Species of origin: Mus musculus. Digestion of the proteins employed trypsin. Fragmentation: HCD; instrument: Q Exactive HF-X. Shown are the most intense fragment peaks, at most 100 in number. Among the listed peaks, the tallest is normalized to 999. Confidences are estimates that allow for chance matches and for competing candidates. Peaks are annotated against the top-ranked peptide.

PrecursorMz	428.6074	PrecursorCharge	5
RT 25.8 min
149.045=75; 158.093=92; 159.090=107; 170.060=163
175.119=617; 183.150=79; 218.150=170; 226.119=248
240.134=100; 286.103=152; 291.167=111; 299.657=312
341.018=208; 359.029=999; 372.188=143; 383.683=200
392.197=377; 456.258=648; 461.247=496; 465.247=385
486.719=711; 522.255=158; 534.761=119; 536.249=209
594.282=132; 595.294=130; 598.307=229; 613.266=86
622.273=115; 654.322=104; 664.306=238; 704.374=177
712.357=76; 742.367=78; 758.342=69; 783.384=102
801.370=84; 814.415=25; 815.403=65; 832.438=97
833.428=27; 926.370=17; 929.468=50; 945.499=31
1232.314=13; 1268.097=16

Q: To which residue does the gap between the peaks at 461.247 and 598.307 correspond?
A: The two peaks differ by 137.060; this matches histidine (H), residue mass 137.059.

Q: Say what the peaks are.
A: 175.12 [y1], 461.25 [y4], 598.31 [y5], 299.66 [y5^2], 712.36 [y6], 783.38 [y7], 392.20 [y7^2], 534.76 [y10^2], 536.25 [b4], 664.31 [b5], 801.37 [b6], 486.72 [b8^2], 622.27 [b11^2], 158.09 [y1-17], 383.68 [y7-17^2], 613.27 [b11-18^2]

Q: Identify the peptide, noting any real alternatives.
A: RSYEQHNGVDGLANHGQTR 99%